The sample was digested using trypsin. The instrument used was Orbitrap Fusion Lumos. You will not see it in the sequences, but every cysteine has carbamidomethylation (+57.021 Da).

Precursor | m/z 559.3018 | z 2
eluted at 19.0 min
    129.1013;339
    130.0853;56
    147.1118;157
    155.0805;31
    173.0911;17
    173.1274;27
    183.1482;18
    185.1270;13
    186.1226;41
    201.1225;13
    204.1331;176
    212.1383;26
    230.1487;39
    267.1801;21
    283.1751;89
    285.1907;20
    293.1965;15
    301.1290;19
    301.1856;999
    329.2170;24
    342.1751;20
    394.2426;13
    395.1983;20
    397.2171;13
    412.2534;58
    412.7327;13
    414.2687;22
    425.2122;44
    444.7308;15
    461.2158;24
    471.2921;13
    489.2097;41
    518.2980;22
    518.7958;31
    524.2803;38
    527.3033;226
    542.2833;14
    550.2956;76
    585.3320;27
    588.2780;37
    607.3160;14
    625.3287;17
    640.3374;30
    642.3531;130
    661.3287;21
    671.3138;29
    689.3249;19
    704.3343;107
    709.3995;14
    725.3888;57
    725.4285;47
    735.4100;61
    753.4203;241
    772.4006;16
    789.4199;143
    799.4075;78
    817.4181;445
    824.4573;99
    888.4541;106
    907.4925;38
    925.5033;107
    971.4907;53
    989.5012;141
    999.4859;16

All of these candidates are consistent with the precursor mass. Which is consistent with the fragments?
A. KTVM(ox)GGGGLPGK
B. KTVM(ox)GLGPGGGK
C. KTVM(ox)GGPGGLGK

A: KTVM(ox)GGGGLPGK.

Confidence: near certain
Peak identities:
y1-H2O	129.1013
y1-NH3	130.0853
y1	147.1118
int. PG	155.0805
int. TV-CO	173.1274
y2-H2O	186.1226
int. TV	201.1225
y2	204.1331
b2-H2O	212.1383
b2	230.1487
y3-H2O	283.1751
y3	301.1856
b3	329.2170
y9++	395.1983
b4-CH4SO	412.2534
y10-CH4SO++	412.7327
y4	414.2687
y10++	444.7308
y5	471.2921
precursor-CH4SO++	527.3033
precursor-H2O++	550.2956
y7	585.3320
y8-NH3	625.3287
b8-CH4SO	640.3374
y8	642.3531
b8	704.3343
y9-CH4SO	725.3888
b9-CH4SO	753.4203
a9	789.4199
b9-H2O	799.4075
b9	817.4181
y10-CH4SO	824.4573
y10	888.4541
b11-CH4SO	907.4925
y11-CH4SO	925.5033
b11	971.4907
y11	989.5012